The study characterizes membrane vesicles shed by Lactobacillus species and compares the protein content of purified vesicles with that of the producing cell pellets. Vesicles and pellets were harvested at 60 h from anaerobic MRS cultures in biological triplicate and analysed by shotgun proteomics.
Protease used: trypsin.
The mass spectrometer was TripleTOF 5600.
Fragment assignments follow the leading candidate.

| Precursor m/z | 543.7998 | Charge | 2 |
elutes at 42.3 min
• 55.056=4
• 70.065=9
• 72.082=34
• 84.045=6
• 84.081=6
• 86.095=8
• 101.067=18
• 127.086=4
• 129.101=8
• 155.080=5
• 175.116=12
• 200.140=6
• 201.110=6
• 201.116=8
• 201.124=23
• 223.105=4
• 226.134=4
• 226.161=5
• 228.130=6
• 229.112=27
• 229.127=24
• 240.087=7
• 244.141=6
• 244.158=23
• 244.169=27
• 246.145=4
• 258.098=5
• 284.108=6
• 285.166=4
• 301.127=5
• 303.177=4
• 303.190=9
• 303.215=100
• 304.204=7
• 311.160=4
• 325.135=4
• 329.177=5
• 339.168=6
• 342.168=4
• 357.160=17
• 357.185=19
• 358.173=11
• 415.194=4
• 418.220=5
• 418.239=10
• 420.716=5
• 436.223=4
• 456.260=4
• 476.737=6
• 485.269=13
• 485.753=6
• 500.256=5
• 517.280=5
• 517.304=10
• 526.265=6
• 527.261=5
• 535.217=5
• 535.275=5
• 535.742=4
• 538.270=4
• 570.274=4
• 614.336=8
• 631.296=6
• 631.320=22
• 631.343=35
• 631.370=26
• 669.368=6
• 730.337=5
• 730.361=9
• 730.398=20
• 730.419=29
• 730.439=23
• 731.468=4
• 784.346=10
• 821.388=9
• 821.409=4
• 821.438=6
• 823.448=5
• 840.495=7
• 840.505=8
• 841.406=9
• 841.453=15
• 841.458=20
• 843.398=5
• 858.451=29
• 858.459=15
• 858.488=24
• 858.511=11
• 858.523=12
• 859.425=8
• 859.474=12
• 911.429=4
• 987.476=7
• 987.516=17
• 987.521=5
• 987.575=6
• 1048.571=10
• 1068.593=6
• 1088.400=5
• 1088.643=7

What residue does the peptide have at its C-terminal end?
That is arginine (R).

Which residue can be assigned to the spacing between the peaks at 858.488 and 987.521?
Spacing 129.033 -> glutamate (E), residue mass 129.043.

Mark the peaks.
175.116 (y(1)) | 303.215 (y(2)) | 418.239 (y(3)) | 517.304 (y(4)) | 631.343 (y(5)) | 730.419 (y(6)) | 858.488 (y(7)) | 987.521 (y(8)) | 229.112 (b(2)) | 357.185 (b(3)) | 456.260 (b(4)) | 570.274 (b(5)) | 669.368 (b(6)) | 614.336 (y(5)-NH3) | 840.495 (y(7)-H2O) | 841.453 (y(7)-NH3) | 485.269 (y(8)-H2O²⁺) | 485.753 (y(8)-NH3²⁺) | 339.168 (b(3)-H2O) | 201.124 (a(2)) | 329.177 (a(3)) | 535.275 (prec-NH3²⁺) | 72.082 (imm. V) | 84.045 (imm. E-H2O) | 84.081 (imm. K-NH3)

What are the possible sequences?
VEQVNVDKR [near certain, 99%]

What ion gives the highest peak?
m/z 303.215 = y(2); the last 2 residues (KR), charge 1+.

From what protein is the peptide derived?
Elongation factor P (efp, A5VLU9, Limosilactobacillus reuteri), residues 60 to 68.

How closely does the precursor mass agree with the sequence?
The error is +2.0 ppm relative to the theoretical m/z of 543.7987.